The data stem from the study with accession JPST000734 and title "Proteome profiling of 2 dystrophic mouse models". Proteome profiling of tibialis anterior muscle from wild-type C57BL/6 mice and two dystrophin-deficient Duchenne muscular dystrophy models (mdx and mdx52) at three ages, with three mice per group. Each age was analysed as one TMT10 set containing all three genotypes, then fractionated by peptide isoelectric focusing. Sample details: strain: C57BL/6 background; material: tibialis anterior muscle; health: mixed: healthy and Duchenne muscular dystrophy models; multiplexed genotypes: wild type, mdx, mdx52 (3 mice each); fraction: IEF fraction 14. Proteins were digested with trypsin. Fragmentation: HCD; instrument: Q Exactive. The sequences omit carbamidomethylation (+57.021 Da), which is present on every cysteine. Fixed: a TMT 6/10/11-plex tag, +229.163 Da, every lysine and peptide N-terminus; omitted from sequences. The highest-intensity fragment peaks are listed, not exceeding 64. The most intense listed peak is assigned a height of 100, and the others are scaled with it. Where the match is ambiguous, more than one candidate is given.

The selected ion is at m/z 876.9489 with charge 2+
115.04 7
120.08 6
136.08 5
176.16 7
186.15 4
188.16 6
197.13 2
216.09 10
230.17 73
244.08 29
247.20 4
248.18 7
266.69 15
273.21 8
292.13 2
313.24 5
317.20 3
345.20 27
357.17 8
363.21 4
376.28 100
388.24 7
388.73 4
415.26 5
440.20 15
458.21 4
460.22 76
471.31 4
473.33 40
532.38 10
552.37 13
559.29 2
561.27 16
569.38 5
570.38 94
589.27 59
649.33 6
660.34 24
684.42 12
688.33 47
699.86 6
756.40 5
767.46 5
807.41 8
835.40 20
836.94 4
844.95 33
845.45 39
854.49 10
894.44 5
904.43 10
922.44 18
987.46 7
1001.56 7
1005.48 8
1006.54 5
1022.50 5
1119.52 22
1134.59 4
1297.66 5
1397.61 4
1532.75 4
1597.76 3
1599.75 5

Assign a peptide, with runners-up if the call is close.
DDQ[Deamidated]VFSM[Oxidation]NPPK
Certainty: confident

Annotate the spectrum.
y1 = 376.28, y2 = 473.33, y3 = 570.38, y4 = 684.42, b1 = 345.20, b2 = 460.22, b3 = 589.27, b4 = 688.33, b5 = 835.40, b6 = 922.44, y3-H2O = 552.37, y5-CH4SO = 767.46, y6-CH4SO = 854.49, y7-CH4SO = 1001.56, b6-H2O = 904.43, b7-CH4SO = 1005.48, b8-CH4SO = 1119.52, a1 = 317.20, a3 = 561.27, a4 = 660.34, a5 = 807.41, a6 = 894.44, precursor-CH4SO^2 = 844.95, immonium F = 120.08, cleaved tag = 230.17, precursor-CH4SO^2 iso1 = 845.45

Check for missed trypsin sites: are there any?
Count: 0.

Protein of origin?
Myosin-4 (Myh4, Q5SX39), residues 74 to 84.

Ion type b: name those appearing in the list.
b1, b2, b3, b4, b5 and b6.